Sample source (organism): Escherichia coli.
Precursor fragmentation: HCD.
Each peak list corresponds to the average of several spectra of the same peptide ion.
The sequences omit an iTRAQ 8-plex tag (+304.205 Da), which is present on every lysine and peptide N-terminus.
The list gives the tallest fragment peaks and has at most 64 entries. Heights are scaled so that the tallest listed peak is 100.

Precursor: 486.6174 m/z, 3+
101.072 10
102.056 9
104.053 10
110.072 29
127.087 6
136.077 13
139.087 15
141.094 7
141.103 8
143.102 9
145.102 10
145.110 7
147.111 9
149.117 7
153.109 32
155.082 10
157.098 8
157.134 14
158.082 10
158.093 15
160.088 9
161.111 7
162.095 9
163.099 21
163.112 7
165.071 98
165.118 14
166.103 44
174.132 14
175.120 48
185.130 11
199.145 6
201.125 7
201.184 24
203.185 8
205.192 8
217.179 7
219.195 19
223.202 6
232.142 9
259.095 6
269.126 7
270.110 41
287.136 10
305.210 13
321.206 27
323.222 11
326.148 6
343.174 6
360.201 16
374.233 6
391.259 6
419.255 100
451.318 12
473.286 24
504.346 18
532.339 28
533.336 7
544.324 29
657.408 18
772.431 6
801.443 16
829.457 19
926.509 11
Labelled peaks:
175.120 → y1 +R
232.142 → y2 +G
360.201 → y3 +Q
473.286 → y4 +I
544.324 → y5 +A
657.408 → y6 +L
772.431 → y7 +D
829.457 → y8 +G
926.509 → y9 +P
419.255 → b1 +N
532.339 → b2 +L
801.443 → b5 +PGD
158.093 → y1-NH3
343.174 → y3-NH3
391.259 → a1
504.346 → a2
270.110 → int PGD
101.072 → Q immonium
305.210 → intact tag
533.336 → b2 M+1
Top hit: NLPGDLAIQGR
Reliability: almost certain, 99%
Not ruled out: n/a
Modified residues: only the fixed ones | Elemental formula: C56[13C]7H108N19[15N]O19 | Theoretical neutral mass: 1456.8305 Da | Share of listed intensity explained: 42% | Cleavages seen: 10 of 10 | Taxon: Escherichia coli | Order not shown by the fragments: none